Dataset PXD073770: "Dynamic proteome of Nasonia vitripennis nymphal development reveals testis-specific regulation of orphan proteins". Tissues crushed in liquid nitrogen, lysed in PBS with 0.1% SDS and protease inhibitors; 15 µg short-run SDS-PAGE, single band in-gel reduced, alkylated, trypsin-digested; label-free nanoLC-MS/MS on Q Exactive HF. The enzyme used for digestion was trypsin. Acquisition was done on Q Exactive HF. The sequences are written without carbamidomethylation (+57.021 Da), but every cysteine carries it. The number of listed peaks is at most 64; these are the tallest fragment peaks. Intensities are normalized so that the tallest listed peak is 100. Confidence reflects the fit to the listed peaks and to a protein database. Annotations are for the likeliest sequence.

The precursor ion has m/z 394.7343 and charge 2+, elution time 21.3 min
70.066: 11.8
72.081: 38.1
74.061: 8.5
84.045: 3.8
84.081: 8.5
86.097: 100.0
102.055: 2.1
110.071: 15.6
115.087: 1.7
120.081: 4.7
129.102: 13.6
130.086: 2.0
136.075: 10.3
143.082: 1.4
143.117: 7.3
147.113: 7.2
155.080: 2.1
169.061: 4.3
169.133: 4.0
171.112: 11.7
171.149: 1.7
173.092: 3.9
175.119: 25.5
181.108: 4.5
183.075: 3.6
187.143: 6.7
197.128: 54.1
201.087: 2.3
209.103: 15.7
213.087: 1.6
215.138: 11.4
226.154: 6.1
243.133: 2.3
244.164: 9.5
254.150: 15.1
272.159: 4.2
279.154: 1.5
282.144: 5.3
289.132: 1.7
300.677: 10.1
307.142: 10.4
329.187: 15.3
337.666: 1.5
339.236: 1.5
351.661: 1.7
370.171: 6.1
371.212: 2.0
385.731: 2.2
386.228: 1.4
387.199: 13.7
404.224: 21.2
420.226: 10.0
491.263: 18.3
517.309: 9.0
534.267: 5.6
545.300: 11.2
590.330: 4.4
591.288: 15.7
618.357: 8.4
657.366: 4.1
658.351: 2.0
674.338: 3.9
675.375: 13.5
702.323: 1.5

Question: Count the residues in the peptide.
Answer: Peptide length = 7 residues.

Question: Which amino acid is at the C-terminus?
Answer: Arginine (R).

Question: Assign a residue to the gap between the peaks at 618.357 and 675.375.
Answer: It works out to 57.018, which fits glycine (G) (residue mass 57.021).

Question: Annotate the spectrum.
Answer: [(175.119, "y1 +R"), (404.224, "y3 +TQ"), (517.309, "y4 +L"), (618.357, "y5 +T"), (675.375, "y6 +G"), (171.112, "b2 +LG"), (272.159, "b3 +T"), (387.199, "y3-17"), (300.677, "y5-18^2+"), (657.366, "y6-18"), (658.351, "y6-17"), (329.187, "y6-18^2+"), (254.150, "b3-18"), (143.117, "a2"), (244.164, "a3"), (385.731, "parent-18^2+"), (187.143, "TL-28 internal"), (197.128, "TL-18 internal"), (215.138, "TL internal"), (74.061, "imm. T"), (84.045, "imm. Q-17"), (86.097, "imm. L/I")]

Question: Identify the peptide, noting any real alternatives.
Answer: LGTLTQR - 0.99

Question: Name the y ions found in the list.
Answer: y1, y3, y4, y5 and y6.

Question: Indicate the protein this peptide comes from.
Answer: Alpha-actinin, sarcomeric (A0A7M7QDL0), residues 515 to 521 (shared; other genes: 2).

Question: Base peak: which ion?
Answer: The peak at m/z 86.097 is the ion imm. L/I, which here means the immonium ion of leucine or isoleucine.

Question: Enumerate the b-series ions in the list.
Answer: b2 and b3.